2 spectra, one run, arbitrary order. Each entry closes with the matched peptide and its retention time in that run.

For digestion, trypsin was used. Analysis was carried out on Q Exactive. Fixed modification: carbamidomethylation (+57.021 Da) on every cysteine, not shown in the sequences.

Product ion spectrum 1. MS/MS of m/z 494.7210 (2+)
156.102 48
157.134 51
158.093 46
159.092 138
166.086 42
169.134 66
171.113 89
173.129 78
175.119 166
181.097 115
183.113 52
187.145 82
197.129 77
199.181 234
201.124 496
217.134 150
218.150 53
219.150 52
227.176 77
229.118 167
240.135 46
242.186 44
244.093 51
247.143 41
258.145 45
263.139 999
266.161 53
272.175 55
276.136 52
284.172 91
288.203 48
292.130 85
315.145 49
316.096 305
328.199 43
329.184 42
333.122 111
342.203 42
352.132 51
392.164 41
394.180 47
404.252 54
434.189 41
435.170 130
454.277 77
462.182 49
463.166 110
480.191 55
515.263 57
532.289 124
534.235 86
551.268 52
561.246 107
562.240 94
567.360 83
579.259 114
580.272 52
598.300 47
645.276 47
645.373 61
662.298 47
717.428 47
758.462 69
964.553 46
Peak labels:
  166.09 y1 +F
  263.14 y2 +P
  480.19 b4
  579.26 b5 +V
  392.16 y3-H2O
  462.18 b4-H2O
  463.17 b4-NH3
  561.25 b5-H2O
  562.24 b5-NH3
  662.30 b6-CH4SO
  158.09 a2
  551.27 a5
  352.13 int(GMY)
  394.18 int(MYV)
Candidates, best first:
1. QGMYVM[Oxidation]PF 98%
RT: 93.6 min

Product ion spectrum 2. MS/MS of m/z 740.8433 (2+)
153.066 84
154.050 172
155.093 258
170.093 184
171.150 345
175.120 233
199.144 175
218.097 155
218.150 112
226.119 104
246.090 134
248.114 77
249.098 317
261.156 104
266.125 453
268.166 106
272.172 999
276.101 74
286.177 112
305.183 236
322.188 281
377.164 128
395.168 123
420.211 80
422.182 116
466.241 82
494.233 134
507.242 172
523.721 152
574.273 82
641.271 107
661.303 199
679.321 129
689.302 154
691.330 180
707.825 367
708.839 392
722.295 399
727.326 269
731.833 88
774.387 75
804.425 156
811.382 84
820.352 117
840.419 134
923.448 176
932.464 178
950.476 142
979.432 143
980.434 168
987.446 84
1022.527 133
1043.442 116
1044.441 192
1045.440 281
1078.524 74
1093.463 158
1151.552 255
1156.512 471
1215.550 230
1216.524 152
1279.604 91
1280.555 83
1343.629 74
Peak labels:
  218.15 y2 +AK
  305.18 y3 +S
  420.21 y4 +D
  507.24 y5 +S
  727.33 y7 +GY
  840.42 y8 +L
  987.45 y9 +M[Oxidation]
  1215.55 y11 +EV
  1343.63 y12 +Q
  266.13 b2 +HQ
  395.17 b3 +E
  494.23 b4 +V
  641.27 b5 +M[Oxidation]
  811.38 b7 +LG
  923.45 y9-CH4SO
  1151.55 y11-CH4SO
  248.11 b2-H2O
  249.10 b2-NH3
  1044.44 b9-NH3
  466.24 a4
  708.84 precursor-CH4SO^2+
  731.83 precursor-H2O^2+
Candidates, best first:
1. HQEVM[Oxidation]LGYSDSAK 99%
RT: 36.8 min